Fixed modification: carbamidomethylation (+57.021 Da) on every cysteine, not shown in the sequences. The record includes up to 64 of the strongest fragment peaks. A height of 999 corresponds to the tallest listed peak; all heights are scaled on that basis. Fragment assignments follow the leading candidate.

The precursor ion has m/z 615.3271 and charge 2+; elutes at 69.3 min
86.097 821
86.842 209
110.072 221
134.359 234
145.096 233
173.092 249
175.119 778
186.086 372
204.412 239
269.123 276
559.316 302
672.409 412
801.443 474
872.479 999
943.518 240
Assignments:
175.119,y1 +R
559.316,y5
672.409,y6 +L
801.443,y7 +E
872.479,y8 +A
943.518,y9 +A
186.086,b3 +GGA
269.123,b4-H2O
145.096,internal-AT-CO
173.092,internal-AT
86.097,imm. L/I
Best candidate: GGATAAELAELAR
Posterior probability: 99%
Elemental formula: C51H88N16O19 | Error: -1.2 ppm | Bonds covered: 7 of 12 | Order not shown by the fragments: G1-A3, A9-A12

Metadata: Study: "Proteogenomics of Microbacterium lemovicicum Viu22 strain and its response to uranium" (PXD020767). The sample derives from Microbacterium sp. LEw-1055. Experimental condition: strain: Viu22. Digestion: trypsin. Instrument | Q Exactive HF.